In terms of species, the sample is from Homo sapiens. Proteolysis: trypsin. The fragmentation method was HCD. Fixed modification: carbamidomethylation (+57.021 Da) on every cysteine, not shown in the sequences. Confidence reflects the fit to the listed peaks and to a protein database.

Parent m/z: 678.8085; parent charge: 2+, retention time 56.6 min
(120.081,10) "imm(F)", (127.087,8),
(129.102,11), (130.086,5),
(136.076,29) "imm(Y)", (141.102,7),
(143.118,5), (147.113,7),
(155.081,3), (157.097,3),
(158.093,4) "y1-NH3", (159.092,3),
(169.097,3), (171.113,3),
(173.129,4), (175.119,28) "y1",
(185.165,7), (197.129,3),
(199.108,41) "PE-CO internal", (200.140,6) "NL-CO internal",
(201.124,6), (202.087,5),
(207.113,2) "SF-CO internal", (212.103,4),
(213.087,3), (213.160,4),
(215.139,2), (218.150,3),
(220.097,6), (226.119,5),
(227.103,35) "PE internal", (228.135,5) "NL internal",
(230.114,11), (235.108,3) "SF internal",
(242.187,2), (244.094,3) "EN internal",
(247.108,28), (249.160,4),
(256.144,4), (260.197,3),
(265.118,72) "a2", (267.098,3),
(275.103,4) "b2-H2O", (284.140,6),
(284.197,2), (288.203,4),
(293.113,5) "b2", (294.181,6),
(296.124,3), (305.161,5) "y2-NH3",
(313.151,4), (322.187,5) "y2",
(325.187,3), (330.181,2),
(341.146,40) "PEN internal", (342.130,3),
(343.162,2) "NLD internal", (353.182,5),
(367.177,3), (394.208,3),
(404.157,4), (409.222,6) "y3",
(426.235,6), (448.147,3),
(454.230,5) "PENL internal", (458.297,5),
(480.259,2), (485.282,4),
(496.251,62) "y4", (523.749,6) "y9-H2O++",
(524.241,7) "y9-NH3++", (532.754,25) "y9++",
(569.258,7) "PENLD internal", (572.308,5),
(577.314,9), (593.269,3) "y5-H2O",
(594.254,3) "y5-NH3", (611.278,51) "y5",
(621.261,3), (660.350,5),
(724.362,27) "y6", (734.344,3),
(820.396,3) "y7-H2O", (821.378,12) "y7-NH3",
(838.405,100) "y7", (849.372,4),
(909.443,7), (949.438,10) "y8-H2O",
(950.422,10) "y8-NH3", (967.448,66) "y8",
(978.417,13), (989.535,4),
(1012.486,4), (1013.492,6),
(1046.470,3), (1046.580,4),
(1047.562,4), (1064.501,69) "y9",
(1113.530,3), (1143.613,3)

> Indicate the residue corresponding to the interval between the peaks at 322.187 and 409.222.
It works out to 87.035, which fits serine (S) (residue mass 87.032).

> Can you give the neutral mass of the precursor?
The calculation (m/z − 1.00728) × 2 returns 1355.602 Da.

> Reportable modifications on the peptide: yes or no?
No reportable modification.

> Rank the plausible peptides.
1. EYPENLDSSFR (99%)

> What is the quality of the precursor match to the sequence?
Compared with the calculated m/z (678.8070), the error amounts to +2.3 ppm.

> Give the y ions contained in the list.
y1, y2, y3, y4, y5, y6, y7, y8 and y9.

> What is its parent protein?
Contactin-associated protein-like 5 (CNTNAP5, Q8WYK1), residues 1278 to 1288.